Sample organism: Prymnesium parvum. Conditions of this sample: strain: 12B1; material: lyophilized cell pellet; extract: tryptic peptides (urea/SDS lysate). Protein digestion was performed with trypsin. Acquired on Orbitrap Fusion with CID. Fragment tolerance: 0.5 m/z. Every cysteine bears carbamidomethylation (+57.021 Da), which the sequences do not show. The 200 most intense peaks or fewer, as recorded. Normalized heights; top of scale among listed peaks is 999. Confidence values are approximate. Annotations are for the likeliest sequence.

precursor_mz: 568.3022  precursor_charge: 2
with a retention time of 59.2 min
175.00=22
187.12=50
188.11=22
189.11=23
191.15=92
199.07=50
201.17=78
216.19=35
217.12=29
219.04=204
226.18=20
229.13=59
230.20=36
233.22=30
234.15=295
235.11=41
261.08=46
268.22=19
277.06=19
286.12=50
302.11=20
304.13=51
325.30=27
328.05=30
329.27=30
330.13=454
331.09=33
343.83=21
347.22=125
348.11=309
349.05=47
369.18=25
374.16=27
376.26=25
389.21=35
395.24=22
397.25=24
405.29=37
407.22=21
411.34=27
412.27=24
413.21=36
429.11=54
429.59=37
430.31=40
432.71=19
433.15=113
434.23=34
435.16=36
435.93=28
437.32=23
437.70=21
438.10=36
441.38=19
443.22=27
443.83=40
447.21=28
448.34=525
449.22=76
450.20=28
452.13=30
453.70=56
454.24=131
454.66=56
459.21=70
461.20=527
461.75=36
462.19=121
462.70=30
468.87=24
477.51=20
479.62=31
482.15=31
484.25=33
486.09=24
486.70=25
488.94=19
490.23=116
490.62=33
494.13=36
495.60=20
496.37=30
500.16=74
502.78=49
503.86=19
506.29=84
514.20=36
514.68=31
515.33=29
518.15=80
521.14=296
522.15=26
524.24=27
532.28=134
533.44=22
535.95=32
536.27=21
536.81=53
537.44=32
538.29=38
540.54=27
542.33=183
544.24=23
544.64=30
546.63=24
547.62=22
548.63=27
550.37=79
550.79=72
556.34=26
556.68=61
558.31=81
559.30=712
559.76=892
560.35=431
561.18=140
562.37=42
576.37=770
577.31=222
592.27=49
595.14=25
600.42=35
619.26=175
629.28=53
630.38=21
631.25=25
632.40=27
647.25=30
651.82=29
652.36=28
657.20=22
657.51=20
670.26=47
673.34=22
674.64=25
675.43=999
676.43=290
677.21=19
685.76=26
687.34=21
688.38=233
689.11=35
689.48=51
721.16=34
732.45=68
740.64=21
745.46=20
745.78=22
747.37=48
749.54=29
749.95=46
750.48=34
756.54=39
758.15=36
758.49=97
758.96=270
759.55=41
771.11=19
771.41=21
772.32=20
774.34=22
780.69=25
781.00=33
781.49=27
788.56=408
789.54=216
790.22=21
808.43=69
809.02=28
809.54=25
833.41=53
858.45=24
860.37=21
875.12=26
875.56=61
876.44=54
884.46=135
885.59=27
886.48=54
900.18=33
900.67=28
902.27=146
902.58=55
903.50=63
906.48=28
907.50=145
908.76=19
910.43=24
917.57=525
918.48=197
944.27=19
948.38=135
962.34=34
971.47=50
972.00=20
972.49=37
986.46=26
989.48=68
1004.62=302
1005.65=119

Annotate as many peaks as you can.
{"234.15": "y2", "347.22": "y3", "448.34": "y4", "576.37": "y5", "675.43": "y6", "788.56": "y7", "917.57": "y8", "1004.62": "y9", "219.04": "b2", "348.11": "b3", "461.20": "b4", "688.38": "b6", "902.58": "b8", "558.31": "y5-H2O", "330.13": "b3-H2O", "443.22": "b4-H2O", "542.33": "b5-H2O", "884.46": "b8-H2O", "971.47": "b9-H2O", "191.15": "a2", "433.15": "a4", "532.28": "a5", "559.76": "prec-H2O 2+", "449.22": "y4 isotope", "577.31": "y5 isotope", "676.43": "y6 isotope", "789.54": "y7 isotope", "885.59": "b8-H2O isotope", "918.48": "y8 isotope", "1005.65": "y9 isotope"}

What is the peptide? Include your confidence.
MSELVQTISK (99%)

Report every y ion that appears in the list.
y2, y3, y4, y5, y6, y7, y8 and y9.

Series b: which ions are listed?
b2, b3, b4, b6 and b8.

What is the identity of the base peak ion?
Assignment for m/z 675.43: y6, i.e. the last 6 residues (VQTISK), charge 1+.

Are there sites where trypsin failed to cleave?
None present.